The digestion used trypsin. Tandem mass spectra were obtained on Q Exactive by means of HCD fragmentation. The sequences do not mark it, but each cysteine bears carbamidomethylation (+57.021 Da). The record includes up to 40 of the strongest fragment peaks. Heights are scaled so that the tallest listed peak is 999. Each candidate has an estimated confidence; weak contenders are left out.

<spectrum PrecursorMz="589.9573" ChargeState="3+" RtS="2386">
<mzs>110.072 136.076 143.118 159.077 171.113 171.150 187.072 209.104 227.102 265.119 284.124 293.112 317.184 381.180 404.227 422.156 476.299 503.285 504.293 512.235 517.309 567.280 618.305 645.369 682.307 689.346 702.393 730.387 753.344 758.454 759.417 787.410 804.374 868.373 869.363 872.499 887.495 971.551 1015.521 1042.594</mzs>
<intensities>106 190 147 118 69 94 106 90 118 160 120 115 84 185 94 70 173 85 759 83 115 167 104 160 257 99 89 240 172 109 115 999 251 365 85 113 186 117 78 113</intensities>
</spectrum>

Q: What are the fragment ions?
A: 136.08 immonium Y, 143.12 internal GI-CO, 159.08 internal EG-CO, 171.11 internal GI, 187.07 internal EG, 227.10 internal PE, 284.12 internal PEG, 317.18 y3-CH4SO, 381.18 y3, 476.30 a4, 503.29 y5-CH4SO, 504.29 b4, 512.24 internal PEGID, 567.28 y5, 618.31 y6-CH4SO, 682.31 y6, 689.35 y7-CH4SO, 702.39 a6, 730.39 b6, 753.34 y7, 759.42 a7, 787.41 b7, 804.37 y8-CH4SO, 868.37 y8, 1015.52 b9

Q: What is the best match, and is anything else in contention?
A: RYALPEGIDADSVM[Oxidation]SK (high)
Looks chimeric with: YEELQITAGR, 2+, precursor 590.30. Ions: 293.11 b2, 404.23 y4, 422.16 b3, 517.31 y5, 645.37 y6, 758.45 y7, 887.50 y8